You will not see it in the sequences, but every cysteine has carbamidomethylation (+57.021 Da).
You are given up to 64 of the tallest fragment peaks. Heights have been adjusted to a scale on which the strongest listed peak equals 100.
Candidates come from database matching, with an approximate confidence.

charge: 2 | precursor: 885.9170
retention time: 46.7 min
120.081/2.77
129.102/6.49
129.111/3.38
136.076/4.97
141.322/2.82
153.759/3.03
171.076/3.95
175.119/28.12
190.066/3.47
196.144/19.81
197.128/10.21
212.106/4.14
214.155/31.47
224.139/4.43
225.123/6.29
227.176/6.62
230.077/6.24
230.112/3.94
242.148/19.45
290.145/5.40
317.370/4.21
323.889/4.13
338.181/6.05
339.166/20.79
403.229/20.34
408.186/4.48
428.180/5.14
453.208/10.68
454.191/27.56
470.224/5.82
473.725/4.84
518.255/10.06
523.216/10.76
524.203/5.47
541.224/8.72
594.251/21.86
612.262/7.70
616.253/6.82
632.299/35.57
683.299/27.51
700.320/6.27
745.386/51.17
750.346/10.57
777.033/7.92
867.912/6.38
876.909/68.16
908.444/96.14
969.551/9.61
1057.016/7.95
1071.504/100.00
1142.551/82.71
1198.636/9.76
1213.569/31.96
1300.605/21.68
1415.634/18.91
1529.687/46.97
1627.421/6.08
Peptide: QLNDSAAYYLNDLDR 99%
Calculated mass: 1769.8220 Da; Explained intensity: 81%; Cleavages seen: 13 of 14; Stretches of unproven order: Q1-L2
Interpreted peaks:
129.111,Imm-R
136.076,Imm-Y
175.119,y(1)
214.155,a(2)
224.139,b(2)-18
225.123,b(2)-17
230.077,ND internal
230.112,SAA internal
242.148,b(2)
290.145,y(2)
338.181,b(3)-18
339.166,b(3)-17
403.229,y(3)
453.208,b(4)-18
454.191,b(4)-17
518.255,y(4)
541.224,b(5)-17
612.262,b(6)-17
632.299,y(5)
683.299,b(7)-17
700.320,b(7)
745.386,y(6)
876.909,precursor-18^2
908.444,y(7)
1071.504,y(8)
1142.551,y(9)
1213.569,y(10)
1300.605,y(11)
1415.634,y(12)
1529.687,y(13)

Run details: The sample under study is from Homo sapiens. Dissociation method: HCD.